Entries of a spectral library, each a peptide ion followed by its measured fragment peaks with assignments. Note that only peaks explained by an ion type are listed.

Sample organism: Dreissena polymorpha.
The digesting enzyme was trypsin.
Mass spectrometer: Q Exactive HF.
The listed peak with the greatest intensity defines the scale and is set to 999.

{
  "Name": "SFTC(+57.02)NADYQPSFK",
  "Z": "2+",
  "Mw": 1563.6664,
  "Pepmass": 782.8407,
  "mass_to_charge": [120.0810, 129.1024, 133.0429, 136.0757, 147.1129, 185.0926, 207.1129, 235.1077, 262.0857, 275.0811, 294.1812, 318.1456, 336.1552, 346.1181, 381.2128, 460.2568, 478.2664, 588.3143, 589.2997, 769.3886, 884.4095, 955.4525, 1069.5000],
  "RelativeIntensity": [258, 155, 90, 75, 98, 52, 662, 270, 145, 62, 149, 67, 63, 47, 113, 100, 999, 51, 120, 131, 176, 121, 178],
  "annotation": ["immonium F", "y1-H2O", "immonium C(cam)", "immonium Y", "y1", "int PS", "a2", "b2", "int TC(+57.02)", "int C(+57.02)N", "y2", "b3-H2O", "b3", "int C(+57.02)NA", "y3", "y4-H2O", "y4", "y5-H2O", "y5-NH3", "y6", "y7", "y8", "y9"]
}
Reliability: 0.99